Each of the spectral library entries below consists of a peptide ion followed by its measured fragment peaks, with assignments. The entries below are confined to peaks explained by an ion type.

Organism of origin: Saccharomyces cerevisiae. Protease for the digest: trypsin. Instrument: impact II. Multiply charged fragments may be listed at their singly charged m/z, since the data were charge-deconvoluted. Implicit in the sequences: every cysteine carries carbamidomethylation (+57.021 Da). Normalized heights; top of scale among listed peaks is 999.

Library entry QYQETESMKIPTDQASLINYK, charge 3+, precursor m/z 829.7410
260.141/63 "internal MK"
264.138/345 "a2"
274.121/56 "b2-H2O"
275.100/58 "b2-NH3"
292.128/194 "b2"
310.179/87 "y2"
314.136/45 "internal PTD"
315.131/54 "internal DQA"
403.167/171 "b3-NH3"
420.189/100 "b3"
424.221/154 "y3"
460.251/96 "y8-NH3++"
537.306/87 "y4"
610.785/103 "b10-H2O++"
761.302/46 "b6-H2O"
762.298/92 "b6-NH3"
808.460/53 "y7"
848.342/113 "b7-H2O"
936.509/50 "y8"
1051.537/54 "y9"
1249.638/999 "y11"
1362.752/55 "y12"
1708.907/62 "y15"
Estimated confidence: very strong, 99%